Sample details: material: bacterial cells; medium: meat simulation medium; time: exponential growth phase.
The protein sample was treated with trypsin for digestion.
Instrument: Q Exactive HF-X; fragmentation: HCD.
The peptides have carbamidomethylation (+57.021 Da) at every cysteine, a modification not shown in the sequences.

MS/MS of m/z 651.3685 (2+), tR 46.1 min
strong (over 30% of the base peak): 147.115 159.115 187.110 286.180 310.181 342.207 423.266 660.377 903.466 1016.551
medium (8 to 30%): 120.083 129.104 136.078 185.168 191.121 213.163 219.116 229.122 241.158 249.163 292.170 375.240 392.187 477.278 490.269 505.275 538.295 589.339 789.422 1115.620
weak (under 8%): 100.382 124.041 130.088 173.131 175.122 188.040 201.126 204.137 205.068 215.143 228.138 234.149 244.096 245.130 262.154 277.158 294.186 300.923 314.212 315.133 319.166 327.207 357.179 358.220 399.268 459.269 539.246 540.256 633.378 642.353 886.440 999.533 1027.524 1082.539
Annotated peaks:
175.122  y1+
262.154  y2+
375.240  y3+
490.269  y4+
589.339  y5+
660.377  y6+
789.422  y7+
903.466  y8+
1016.551  y9+
1115.620  y10+
187.110  b2+
286.180  b3+
399.268  b4+
642.353  b6+
245.130  y2-NH3+
886.440  y8-NH3+
999.533  y9-NH3+
159.115  a2+
315.133  NEA internal
327.207  VIN internal
357.179  INE internal
Peptide: SVVINEAVDLSR, probability 0.99
Modified residues: none; Monoisotopic mass: 1300.6987 Da; Bond coverage: 10 of 11; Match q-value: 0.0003; Protein match: Transcription antitermination protein NusB (nusB, A0A1D2K6T1); Position in protein: 94-105; Taxon: Brochothrix thermosphacta; Residues whose order the peaks leave open: S1-V2